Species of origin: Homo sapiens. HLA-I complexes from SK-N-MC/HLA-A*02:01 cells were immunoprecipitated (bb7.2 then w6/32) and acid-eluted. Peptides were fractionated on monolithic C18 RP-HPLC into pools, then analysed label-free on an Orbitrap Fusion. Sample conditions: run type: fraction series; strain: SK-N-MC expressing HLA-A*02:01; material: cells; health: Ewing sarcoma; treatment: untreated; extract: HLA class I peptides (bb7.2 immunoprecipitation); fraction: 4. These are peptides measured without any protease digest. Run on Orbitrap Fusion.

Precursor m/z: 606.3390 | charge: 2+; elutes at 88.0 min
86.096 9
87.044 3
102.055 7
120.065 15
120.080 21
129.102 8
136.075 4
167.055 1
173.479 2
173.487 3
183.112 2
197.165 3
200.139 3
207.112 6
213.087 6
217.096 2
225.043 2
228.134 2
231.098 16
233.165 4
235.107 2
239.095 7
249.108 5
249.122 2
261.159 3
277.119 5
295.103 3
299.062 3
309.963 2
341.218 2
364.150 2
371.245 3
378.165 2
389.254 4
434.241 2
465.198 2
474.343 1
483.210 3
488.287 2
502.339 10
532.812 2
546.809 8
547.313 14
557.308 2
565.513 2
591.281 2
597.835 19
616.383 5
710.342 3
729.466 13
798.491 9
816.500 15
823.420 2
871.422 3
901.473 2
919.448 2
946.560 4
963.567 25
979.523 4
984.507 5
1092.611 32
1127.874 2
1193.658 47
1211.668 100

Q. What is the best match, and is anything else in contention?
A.
1. KLFIGGLSFET (prob. 0.99)

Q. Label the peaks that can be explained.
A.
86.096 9 immonium L/I
87.044 3 ?
102.055 7 y1-H2O+
120.065 15 y1+
120.080 21 immonium F
129.102 8 ?
136.075 4 ?
167.055 1 ?
173.479 2 ?
173.487 3 ?
183.112 2 ?
197.165 3 ?
200.139 3 ?
207.112 6 int(SF-CO)
213.087 6 ?
217.096 2 int(SF-H2O)
225.043 2 ?
228.134 2 int(IGG)
231.098 16 y2-H2O+
233.165 4 int(LF-CO)
235.107 2 int(SF)
239.095 7 ?
249.108 5 y2+
249.122 2 int(FE-CO)
261.159 3 int(LF)
277.119 5 int(FE)
295.103 3 ?
299.062 3 ?
309.963 2 ?
341.218 2 int(IGGL)
364.150 2 int(SFE)
371.245 3 b3-H2O+
378.165 2 y3-H2O+
389.254 4 b3+
434.241 2 ?
465.198 2 y4-H2O+
474.343 1 a4+
483.210 3 y4+
488.287 2 ?
502.339 10 b4+
532.812 2 ?
546.809 8 b10++
547.313 14 ?
557.308 2 ?
565.513 2 ?
591.281 2 ?
597.835 19 ?
616.383 5 b6+
710.342 3 y7+
729.466 13 b7+
798.491 9 b8-H2O+
816.500 15 b8+
823.420 2 y8+
871.422 3 ?
901.473 2 ?
919.448 2 ?
946.560 4 ?
963.567 25 b9+
979.523 4 ?
984.507 5 ?
1092.611 32 b10+
1127.874 2 ?
1193.658 47 ?
1211.668 100 prec+

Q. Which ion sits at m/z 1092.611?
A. m/z 1092.611 = b10+; the first 10 residues (KLFIGGLSFE), charge 1+.

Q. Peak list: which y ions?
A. y1, y2, y4, y7 and y8.

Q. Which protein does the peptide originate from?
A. Heterogeneous nuclear ribonucleoprotein A1 (HNRNPA1, P09651), residues 15 to 25 (shared; other genes: 4).